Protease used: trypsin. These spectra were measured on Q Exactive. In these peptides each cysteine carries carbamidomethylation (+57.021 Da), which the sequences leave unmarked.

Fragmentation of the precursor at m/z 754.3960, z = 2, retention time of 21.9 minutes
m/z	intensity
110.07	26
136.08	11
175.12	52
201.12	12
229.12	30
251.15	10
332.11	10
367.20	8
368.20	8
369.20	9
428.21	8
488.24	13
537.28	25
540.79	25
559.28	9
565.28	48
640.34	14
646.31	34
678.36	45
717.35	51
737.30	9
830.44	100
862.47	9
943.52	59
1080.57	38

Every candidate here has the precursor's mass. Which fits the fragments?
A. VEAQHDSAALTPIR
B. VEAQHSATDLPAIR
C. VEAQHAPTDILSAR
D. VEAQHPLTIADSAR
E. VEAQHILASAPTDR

Candidate E: VEAQHILASAPTDR.

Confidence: firm, 99%
Fragment matches: 175.12 [y1] | 488.24 [y4] | 559.28 [y5] | 646.31 [y6] | 717.35 [y7] | 830.44 [y8] | 943.52 [y9] | 1080.57 [y10] | 540.79 [y10++] | 640.34 [y12++] | 229.12 [b2] | 428.21 [b4] | 565.28 [b5] | 678.36 [b6] | 862.47 [b8] | 201.12 [a2] | 537.28 [a5] | 251.15 [HI internal] | 110.07 [imm(H)]